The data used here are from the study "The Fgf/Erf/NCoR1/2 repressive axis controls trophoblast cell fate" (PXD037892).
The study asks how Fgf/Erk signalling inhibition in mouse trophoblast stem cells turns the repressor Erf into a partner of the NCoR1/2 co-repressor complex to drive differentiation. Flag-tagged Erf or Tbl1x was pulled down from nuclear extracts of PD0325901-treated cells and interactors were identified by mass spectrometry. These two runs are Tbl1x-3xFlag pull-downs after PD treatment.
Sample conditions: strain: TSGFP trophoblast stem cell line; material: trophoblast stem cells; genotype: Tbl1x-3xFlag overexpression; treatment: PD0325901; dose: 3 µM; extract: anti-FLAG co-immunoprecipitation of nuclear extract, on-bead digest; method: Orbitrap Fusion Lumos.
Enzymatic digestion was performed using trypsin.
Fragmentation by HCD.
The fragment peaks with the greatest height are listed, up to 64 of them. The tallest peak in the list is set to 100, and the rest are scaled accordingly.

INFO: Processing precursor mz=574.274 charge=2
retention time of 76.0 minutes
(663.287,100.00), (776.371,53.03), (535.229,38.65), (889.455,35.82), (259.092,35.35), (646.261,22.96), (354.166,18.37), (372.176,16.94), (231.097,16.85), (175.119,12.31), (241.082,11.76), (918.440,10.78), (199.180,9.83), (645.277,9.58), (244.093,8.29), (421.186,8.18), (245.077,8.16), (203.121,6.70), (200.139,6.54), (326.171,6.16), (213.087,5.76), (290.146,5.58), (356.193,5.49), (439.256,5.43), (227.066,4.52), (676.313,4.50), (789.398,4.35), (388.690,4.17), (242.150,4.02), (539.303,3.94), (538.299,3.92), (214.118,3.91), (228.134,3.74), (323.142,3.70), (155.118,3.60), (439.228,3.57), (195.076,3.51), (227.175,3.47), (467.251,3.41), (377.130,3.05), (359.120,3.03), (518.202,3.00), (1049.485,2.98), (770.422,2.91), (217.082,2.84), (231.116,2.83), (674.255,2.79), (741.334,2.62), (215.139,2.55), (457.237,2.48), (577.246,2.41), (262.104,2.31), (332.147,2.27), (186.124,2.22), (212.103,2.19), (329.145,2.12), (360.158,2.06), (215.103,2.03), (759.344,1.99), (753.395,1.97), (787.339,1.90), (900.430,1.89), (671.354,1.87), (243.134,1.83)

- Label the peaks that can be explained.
  y1 (175.12); int. LI-CO (199.18); int. EL-CO (215.14); int. LI (227.18); a2 (231.10); b2-H2O (241.08); int. IQ (242.15); int. EL (243.13); b2 (259.09); y2 (290.15); y5-H2O^2 (323.14); y5^2 (332.15); b3-H2O (354.17); int. IQN (356.19); b3 (372.18); y6^2 (388.69); y3 (421.19); b4-H2O (467.25); y4-NH3 (518.20); y4 (535.23); y5-H2O (645.28); y5-NH3 (646.26); y5 (663.29); y6-NH3 (759.34); y6 (776.37); y7 (889.46)

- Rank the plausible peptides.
  EELIQNMDR (prob. 99%)

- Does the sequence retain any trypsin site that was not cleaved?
  Zero.

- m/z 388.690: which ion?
  m/z 388.690, ion y6^2, the last 6 residues (IQNMDR), charge 2+.